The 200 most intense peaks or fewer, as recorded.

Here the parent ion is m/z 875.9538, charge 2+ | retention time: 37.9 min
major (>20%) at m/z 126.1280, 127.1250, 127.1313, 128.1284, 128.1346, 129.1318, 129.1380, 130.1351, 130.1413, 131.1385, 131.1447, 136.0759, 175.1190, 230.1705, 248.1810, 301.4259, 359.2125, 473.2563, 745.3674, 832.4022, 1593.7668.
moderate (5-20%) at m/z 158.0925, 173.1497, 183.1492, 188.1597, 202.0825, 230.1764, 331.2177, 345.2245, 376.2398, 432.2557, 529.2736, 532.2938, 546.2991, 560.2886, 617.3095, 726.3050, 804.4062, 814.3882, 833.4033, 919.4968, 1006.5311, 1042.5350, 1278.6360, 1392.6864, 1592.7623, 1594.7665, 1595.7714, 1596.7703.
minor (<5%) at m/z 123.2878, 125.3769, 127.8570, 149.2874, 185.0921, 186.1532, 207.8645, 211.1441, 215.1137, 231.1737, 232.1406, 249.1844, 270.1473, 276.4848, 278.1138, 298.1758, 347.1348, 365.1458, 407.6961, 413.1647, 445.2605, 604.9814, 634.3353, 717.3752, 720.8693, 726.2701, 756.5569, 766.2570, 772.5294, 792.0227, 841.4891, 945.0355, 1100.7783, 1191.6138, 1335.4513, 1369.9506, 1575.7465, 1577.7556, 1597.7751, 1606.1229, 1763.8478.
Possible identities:
* (+229.16)-ENSGQSPLYNSLGR	almost certain
Mods: a TMT 6/10/11-plex tag on the N-terminus; Elemental formula: C71[13C]4H120N21[15N]O26; Calculated monoisotopic mass: 1749.8849 Da; Explained intensity: 79%; Cleavages seen: 12 of 13; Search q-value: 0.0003; Source protein: Pleckstrin homology domain containing, family G (with RhoGef domain) member 1 (Plekhg1, A0A5F8MPP0); Order not fixed by the main ion series: P7-L8
Peak annotations: 126.1280 = reporter; 127.1250 = reporter; 127.1313 = reporter; 128.1284 = reporter; 128.1346 = reporter; 129.1318 = reporter; 129.1380 = reporter; 130.1351 = reporter; 130.1413 = reporter; 131.1385 = reporter; 131.1447 = reporter; 136.0759 = Y immonium; 158.0925 = y1-NH3; 175.1190 = y1; 183.1492 = internal PL-CO; 185.0921 = internal SP; 202.0825 = internal NS; 211.1441 = internal PL; 215.1137 = y2-NH3; 230.1705 = tag ion; 231.1737 = tag ion iso1; 232.1406 = y2; 278.1138 = internal YN; 298.1758 = internal SPL; 331.2177 = a1; 345.2245 = y3; 347.1348 = internal YNS-H2O; 359.2125 = b1; 365.1458 = internal YNS; 432.2557 = y4; 445.2605 = a2; 473.2563 = b2; 529.2736 = y5-NH3; 532.2938 = a3; 546.2991 = y5; 560.2886 = b3; 617.3095 = b4; 717.3752 = a5; 745.3674 = b5; 804.4062 = a6; 814.3882 = b6-H2O; 832.4022 = b6; 833.4033 = b6 iso1; 919.4968 = y8; 1006.5311 = y9; 1042.5350 = b8; 1191.6138 = y11; 1278.6360 = y12; 1392.6864 = y13

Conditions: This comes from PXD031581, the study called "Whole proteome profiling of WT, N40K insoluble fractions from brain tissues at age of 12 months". The sample was obtained from Mus musculus. Conditions of this sample: run type: fraction series; material: hippocampus; time: 12 months of age; extract: RIPA-insoluble fraction (8 M urea, 2% SDS); tmt mix: wild type and N40K transgenic; fraction: 34. enzyme=trypsin. How were the spectra acquired? On Q Exactive HF, using HCD.